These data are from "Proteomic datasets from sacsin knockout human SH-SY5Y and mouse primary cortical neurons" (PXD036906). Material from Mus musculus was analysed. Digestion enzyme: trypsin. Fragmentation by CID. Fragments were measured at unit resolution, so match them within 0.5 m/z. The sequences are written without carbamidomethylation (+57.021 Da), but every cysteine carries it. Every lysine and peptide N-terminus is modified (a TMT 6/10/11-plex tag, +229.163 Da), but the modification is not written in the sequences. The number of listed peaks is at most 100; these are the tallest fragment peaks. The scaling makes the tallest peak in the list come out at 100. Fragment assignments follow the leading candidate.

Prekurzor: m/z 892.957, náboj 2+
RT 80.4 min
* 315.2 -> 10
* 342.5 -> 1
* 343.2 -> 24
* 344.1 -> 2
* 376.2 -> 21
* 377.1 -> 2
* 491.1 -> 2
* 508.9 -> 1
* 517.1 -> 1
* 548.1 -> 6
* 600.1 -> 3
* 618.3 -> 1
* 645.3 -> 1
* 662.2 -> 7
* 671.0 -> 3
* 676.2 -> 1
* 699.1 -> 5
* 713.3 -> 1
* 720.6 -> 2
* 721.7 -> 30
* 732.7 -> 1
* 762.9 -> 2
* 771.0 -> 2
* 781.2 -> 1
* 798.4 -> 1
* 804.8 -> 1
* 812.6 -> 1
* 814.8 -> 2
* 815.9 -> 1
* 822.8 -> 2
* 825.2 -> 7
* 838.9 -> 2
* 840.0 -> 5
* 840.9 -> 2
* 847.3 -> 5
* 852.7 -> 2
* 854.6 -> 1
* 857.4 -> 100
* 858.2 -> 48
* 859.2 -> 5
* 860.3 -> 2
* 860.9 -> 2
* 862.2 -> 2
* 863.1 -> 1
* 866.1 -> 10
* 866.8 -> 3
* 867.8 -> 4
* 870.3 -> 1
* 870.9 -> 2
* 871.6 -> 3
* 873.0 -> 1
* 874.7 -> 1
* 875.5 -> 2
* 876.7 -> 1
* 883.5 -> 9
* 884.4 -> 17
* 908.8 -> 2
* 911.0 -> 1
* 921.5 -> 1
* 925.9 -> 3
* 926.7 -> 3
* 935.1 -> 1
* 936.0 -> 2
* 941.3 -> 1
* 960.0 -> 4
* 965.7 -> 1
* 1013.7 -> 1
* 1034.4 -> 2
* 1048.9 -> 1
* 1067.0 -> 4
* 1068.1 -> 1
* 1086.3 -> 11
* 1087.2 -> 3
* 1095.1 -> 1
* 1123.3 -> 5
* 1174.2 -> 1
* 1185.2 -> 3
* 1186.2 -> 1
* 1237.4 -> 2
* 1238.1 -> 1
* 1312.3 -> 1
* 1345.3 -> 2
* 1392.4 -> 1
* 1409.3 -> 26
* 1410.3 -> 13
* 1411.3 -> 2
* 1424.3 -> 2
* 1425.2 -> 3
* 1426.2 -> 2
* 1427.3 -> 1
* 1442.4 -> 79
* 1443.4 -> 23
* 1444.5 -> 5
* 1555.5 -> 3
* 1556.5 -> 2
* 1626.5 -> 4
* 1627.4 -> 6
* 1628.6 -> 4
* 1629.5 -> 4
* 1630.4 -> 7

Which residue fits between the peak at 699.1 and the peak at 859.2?
The spacing comes out at 160.1. That corresponds to cysteine (C) with carbamidomethylation, residue mass 160.0.

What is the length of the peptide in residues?
11 amino acid residues.

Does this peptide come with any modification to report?
No modifications to list.

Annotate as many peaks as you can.
315.2 -> a(1), 343.2 -> b(1), 376.2 -> y(1), 377.1 -> y(1)+i, 548.1 -> y(3), 600.1 -> b(3), 662.2 -> y(4), 699.1 -> b(4), 721.7 -> y(10)^2, 825.2 -> y(5), 859.2 -> b(5), 860.3 -> b(5)+i, 883.5 -> p-18^2, 1086.3 -> y(7), 1087.2 -> y(7)+i, 1123.3 -> b(7), 1185.2 -> y(8), 1186.2 -> y(8)+i, 1237.4 -> b(8), 1409.3 -> b(10), 1410.3 -> b(10)+i, 1424.3 -> y(10)-18, 1442.4 -> y(10), 1443.4 -> y(10)+i

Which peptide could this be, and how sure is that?
LPCVCTYNGDK
Conf.: 0.99

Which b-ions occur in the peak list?
b1, b3, b4, b5, b7, b8 and b10.

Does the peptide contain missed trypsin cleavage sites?
Zero.

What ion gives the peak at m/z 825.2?
The ion y(5) accounts for m/z 825.2: the last 5 residues (YNGDK), charge 1+.

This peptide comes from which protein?
Striatin-3 (Strn3, Q9ERG2), residues 618 to 628.